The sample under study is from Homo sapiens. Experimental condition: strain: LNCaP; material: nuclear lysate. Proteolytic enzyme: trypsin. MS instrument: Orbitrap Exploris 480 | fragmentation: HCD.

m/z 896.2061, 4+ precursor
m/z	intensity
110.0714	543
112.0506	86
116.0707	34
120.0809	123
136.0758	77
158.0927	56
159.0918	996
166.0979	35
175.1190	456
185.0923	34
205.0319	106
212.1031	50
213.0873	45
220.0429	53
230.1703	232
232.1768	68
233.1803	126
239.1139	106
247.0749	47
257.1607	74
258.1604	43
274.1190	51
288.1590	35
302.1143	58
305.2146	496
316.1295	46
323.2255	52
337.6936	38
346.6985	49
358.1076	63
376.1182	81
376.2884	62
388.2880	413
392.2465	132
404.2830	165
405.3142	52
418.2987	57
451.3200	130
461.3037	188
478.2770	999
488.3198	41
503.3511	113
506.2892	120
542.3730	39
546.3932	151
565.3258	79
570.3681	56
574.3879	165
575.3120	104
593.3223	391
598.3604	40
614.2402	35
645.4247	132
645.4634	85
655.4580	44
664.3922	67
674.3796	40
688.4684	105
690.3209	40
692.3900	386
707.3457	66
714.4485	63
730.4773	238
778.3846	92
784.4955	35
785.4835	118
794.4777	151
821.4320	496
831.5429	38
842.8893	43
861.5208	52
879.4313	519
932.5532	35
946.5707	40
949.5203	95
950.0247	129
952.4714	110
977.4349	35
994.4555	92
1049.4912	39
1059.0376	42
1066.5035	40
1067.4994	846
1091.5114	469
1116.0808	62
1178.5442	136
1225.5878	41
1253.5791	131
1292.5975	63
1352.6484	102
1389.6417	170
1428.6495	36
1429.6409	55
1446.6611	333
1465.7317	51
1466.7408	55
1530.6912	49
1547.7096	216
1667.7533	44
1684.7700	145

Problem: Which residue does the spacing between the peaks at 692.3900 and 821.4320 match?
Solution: The gap equals 129.0420 and corresponds to glutamate (E), which has a residue mass of 129.0426.

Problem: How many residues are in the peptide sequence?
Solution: A total of 27 residues.

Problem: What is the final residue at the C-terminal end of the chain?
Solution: Arginine, i.e. R.

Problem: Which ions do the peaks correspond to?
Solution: 175.1190 y1 +R, 478.2770 y4 +GFV, 707.3457 y6 +ND, 778.3846 y7 +A, 879.4313 y8 +T, 994.4555 y9 +D, 1091.5114 y10 +P, 1178.5442 y11 +S, 1292.5975 y12 +N, 1389.6417 y13 +P, 1446.6611 y14 +G, 1547.7096 y15 +T, 1684.7700 y16 +H, 842.8893 y16^2, 1059.0376 y17^2 +K(tmtpro), 392.2465 b1 +(tmtpro)-S, 506.2892 b2 +N, 593.3223 b3 +S, 692.3900 b4 +V, 821.4320 b5 +E, 952.4714 b6 +M, 1067.4994 b7 +D, 1253.5791 b8 +W, 1352.6484 b9 +V, 1465.7317 b10 +L, 949.5203 b11^2 +K(tmtpro), 158.0927 y1-NH3, 257.1607 y2-NH3, 690.3209 y6-NH3, 977.4349 y9-NH3, 1428.6495 y14-H2O, 1429.6409 y14-NH3, 1530.6912 y15-NH3, 1667.7533 y16-NH3, 575.3120 b3-H2O, 674.3796 b4-H2O, 1049.4912 b7-H2O, 565.3258 a3, 664.3922 a4, 1225.5878 a8, 185.0923 int SP, 212.1031 int PN, 213.0873 int PD, 239.1139 int HT, 247.0749 int MD, 274.1190 int DW-CO, 302.1143 int DW, 358.1076 int EMD-H2O, 376.1182 int EMD, 542.3730 int K(tmtpro)H-CO, 546.3932 int LK(tmtpro), 570.3681 int K(tmtpro)H, 614.2402 int PDTAND, 645.4634 int VLK(tmtpro), 784.4955 int LK(tmtpro)HT, 831.5429 int WVLK(tmtpro), 110.0714 imm H, 120.0809 imm F, 159.0918 imm W, 305.2146 tag ion, 950.0247 b11^2+i, 1466.7408 b10+i

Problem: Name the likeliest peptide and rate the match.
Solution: (tmtpro)-SNSVEMDWVLK(tmtpro)HTGPNSPDTANDGFVR, probability 99%

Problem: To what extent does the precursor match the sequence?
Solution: Expected m/z 896.2039; deviation +2.4 ppm.

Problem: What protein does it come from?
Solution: Heterogeneous nuclear ribonucleoprotein H2 (HNRNPH2, P55795), residues 88 to 114.